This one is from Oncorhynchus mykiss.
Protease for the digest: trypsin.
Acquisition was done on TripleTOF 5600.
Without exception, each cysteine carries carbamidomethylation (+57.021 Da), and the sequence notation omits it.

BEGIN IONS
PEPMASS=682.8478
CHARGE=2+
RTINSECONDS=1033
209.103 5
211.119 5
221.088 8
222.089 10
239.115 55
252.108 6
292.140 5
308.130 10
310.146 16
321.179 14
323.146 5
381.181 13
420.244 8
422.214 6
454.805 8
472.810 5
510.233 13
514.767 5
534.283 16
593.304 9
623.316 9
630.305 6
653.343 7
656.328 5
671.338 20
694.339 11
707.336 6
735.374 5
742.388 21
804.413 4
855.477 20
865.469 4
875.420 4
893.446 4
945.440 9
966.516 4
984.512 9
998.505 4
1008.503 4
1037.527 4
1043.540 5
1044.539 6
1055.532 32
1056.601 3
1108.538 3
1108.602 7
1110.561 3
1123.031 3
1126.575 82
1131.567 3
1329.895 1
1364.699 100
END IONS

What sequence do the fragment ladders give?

In neutral form, the 2+ precursor at m/z 682.8478 has a mass of 1363.681 Da.

Here is the y series, read from the C-terminus and starting from water plus a proton (19.018):
y? 321.179: +302.161 = unidentified residues
y? 420.244: +99.065 = V
y? 534.283: +114.039 = N
y? 671.338: +137.055 = H
y? 742.388: +71.050 = A
y? 855.477: +113.089 = L/I
y? 984.512: +129.035 = E
y? 1055.532: +71.020 = A
y? 1126.575: +71.043 = A
Intact peptide (MH+) less the final y ion: 238.11 = a gap consistent with H + T

b ladder, read from the N-terminal end, beginning with a proton (1.007):
b2 239.115: +238.108 = a gap consistent with H + T
b3 310.146: +71.031 = A
b4 381.181: +71.035 = A
b5 510.233: +129.052 = E
b6 623.316: +113.083 = L/I
b7 694.339: +71.023 = A
b9 945.440: +251.101 = a gap consistent with H + N

Result: {238.108}AAELAHNV{302.161}, incomplete where a mass is shown. Each L may be isoleucine.

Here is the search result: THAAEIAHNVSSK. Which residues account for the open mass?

TH weighs 238.107, for the gap of 238.108.
SSK weighs 302.159, for the gap of 302.161.
Total: 1363.684 Da calculated, 1363.681 Da from the precursor.

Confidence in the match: almost certain, 99%
Peak annotations: 209.103 -> internal HA; 211.119 -> a2+; 239.115 -> b2+; 252.108 -> internal HN; 292.140 -> b3-H2O+; 310.146 -> b3+; 321.179 -> y3+; 323.146 -> internal AHN; 381.181 -> b4+; 420.244 -> y4+; 422.214 -> internal AHNV; 510.233 -> b5+; 534.283 -> y5+; 623.316 -> b6+; 653.343 -> y6-H2O+; 671.338 -> y6+; 694.339 -> b7+; 742.388 -> y7+; 855.477 -> y8+; 945.440 -> b9+; 966.516 -> y9-H2O+; 984.512 -> y9+; 1037.527 -> y10-H2O+; 1044.539 -> b10+; 1055.532 -> y10+; 1126.575 -> y11+; 1131.567 -> b11+